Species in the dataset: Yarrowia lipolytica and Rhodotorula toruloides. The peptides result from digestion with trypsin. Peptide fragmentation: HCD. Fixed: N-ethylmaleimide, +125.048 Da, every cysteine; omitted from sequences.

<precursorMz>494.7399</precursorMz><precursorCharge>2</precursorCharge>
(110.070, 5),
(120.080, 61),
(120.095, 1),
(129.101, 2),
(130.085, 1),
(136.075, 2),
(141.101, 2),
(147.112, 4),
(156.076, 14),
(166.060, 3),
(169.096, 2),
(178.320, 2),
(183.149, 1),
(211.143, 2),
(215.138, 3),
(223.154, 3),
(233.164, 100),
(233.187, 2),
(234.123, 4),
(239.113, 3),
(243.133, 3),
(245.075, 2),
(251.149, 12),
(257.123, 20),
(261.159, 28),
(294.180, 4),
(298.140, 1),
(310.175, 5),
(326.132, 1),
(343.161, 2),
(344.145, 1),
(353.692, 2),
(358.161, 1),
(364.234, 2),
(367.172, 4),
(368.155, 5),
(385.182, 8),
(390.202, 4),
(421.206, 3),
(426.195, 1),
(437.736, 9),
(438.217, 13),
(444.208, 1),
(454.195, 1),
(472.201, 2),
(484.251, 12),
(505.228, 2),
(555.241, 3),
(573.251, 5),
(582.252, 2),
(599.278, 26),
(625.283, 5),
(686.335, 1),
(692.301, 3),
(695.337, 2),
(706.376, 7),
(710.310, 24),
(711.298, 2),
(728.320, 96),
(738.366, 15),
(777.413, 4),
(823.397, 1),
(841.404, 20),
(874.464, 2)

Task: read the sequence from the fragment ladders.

The precursor sits at m/z 494.7399 with charge 2+, so the neutral mass is 987.465 Da.

Reading from the C-terminal end, the y series starts at water plus a proton (19.018):
y1 156.076: +137.058 = H
y2 257.123: +101.047 = T
y3 385.182: +128.059 = Q
y4 484.251: +99.069 = V
y5 599.278: +115.027 = D
y6 728.320: +129.042 = E
y7 841.404: +113.084 = L/I
From the final y ion to the whole peptide (MH+): 147.07 = F

b fragments, read from the N-terminus, starting with one proton (1.007):
b2 261.159: +260.152 = a gap that may be F + L/I (this step gives no order)
b3 390.202: +129.043 = E
b4 505.228: +115.026 = D

The matching sequence is FLEDVQTH, which has a calculated mass of 987.466 Da. The ladders do not distinguish L from I.

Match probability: 0.99
Peaks accounted for: imm. H at 110.070; imm. F at 120.080; y1 at 156.076; int. LE-CO at 215.138; a2 at 233.164; y2-H2O at 239.113; int. LE at 243.133; int. ED at 245.075; y2 at 257.123; b2 at 261.159; int. EDV-H2O at 326.132; int. DVQ at 343.161; int. EDV at 344.145; int. LED at 358.161; y3-H2O at 367.172; y3-NH3 at 368.155; y3 at 385.182; b3 at 390.202; y7++ at 421.206; int. DVQT at 444.208; int. EDVQ at 472.201; y4 at 484.251; b4 at 505.228; y5-NH3 at 582.252; y5 at 599.278; y6-H2O at 710.310; y6-NH3 at 711.298; y6 at 728.320; y7-H2O at 823.397; y7 at 841.404